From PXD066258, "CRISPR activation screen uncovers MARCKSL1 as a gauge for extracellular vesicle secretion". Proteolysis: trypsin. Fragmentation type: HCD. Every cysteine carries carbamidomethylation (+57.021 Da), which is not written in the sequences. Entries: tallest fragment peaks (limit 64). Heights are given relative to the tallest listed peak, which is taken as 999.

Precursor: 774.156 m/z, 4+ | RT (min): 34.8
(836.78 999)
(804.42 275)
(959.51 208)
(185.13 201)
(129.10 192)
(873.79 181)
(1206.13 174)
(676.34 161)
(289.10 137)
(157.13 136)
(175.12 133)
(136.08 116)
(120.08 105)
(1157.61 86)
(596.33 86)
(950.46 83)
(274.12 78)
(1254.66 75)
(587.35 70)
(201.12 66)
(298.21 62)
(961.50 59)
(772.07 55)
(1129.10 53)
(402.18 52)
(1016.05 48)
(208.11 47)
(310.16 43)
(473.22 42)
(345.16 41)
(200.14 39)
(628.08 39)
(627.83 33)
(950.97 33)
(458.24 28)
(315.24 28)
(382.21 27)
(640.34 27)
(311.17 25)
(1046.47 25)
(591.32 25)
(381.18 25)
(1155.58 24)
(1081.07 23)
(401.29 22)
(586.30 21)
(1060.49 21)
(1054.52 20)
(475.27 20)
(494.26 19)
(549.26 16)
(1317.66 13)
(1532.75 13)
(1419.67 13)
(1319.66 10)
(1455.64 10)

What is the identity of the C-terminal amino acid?
Arginine [R].

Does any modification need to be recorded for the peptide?
None to report.

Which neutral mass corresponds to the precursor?
The calculation (m/z − 1.00728) × 4 returns 3092.595 Da.

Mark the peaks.
175.12 (y1); 401.29 (y3); 587.35 (y5); 596.33 (y10++); 959.51 (y15++); 1016.05 (y16++); 1129.10 (y18++); 1157.61 (y19++); 772.07 (y19+++); 1206.13 (y20++); 804.42 (y20+++); 1254.66 (y21++); 836.78 (y21+++); 185.13 (b2); 298.21 (b3); 458.24 (b4); 586.30 (b5); 157.13 (a2); 274.12 (internal LC); 289.10 (internal CQ); 345.16 (internal ALC); 381.18 (internal PGPE); 402.18 (internal LCQ); 473.22 (internal ALCQ); 494.26 (internal PGPEL); 591.32 (internal PPGPEL)

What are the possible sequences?
LALCQPPGPELPKWWEPVRHDGELLR (99%)